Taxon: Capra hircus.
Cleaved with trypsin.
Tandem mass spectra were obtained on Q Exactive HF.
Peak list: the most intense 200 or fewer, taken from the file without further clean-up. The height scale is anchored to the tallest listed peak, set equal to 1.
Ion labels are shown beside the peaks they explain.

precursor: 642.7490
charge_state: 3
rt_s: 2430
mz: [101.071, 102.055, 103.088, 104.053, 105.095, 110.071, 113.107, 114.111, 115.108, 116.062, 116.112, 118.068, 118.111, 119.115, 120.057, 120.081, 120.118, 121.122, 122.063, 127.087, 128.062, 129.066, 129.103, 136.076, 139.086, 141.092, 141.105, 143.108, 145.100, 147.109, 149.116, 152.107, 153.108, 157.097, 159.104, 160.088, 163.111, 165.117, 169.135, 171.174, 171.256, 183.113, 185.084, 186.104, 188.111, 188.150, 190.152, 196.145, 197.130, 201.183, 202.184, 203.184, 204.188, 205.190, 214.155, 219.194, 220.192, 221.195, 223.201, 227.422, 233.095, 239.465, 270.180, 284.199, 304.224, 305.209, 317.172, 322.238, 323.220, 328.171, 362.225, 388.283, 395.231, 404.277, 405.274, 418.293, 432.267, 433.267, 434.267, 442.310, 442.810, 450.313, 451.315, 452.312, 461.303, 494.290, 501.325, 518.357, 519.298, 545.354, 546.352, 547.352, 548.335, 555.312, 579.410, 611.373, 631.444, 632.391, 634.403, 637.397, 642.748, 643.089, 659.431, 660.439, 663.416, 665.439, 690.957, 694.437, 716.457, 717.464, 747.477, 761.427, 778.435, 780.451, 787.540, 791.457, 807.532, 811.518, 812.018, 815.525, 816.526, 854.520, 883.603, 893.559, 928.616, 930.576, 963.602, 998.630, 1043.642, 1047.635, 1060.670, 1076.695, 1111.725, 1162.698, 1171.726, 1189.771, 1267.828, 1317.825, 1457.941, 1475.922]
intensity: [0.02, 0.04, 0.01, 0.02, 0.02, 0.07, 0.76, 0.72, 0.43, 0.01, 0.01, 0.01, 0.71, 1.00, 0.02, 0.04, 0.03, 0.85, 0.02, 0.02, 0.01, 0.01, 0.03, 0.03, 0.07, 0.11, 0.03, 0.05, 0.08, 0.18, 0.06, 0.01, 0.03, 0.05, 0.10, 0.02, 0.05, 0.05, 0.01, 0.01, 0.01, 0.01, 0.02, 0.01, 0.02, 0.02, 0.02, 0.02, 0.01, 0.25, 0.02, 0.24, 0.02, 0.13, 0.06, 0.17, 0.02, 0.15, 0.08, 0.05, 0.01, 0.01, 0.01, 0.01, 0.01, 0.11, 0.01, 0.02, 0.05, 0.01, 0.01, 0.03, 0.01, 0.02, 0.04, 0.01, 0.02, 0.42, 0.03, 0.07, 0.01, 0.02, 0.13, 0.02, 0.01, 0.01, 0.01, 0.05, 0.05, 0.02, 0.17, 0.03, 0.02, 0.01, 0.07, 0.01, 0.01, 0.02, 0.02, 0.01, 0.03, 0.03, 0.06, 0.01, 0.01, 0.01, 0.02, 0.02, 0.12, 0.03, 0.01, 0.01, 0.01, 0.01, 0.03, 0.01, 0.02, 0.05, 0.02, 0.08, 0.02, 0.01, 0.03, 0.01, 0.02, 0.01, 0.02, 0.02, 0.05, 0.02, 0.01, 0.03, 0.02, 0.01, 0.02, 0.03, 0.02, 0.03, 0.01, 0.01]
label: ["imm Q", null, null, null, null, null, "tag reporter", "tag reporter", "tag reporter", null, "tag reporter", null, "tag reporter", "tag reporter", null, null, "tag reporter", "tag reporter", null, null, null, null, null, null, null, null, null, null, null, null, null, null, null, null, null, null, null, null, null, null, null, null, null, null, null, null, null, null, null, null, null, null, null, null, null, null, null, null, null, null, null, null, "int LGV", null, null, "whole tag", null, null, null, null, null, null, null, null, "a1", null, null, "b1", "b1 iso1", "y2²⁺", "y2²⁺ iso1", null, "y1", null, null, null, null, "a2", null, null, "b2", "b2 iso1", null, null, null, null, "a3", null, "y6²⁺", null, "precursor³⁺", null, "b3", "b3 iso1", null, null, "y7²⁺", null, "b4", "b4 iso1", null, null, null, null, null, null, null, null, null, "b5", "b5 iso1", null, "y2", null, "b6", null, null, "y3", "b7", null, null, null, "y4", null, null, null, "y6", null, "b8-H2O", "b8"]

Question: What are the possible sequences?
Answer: [+304.2054]-QILGVIDK[+304.2054]K[+304.2054]
How sure: 0.99

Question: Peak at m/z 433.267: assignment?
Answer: m/z: 433.267 | Ion: b1 | Description: the first residue (Q), charge 1+

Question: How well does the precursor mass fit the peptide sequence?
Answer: -9.8 ppm, based on a calculated m/z of 642.7553.

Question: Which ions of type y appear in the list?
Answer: y1, y2, y3, y4, y6 and y7.

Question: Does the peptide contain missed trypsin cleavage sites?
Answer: Yes, 1: after K8.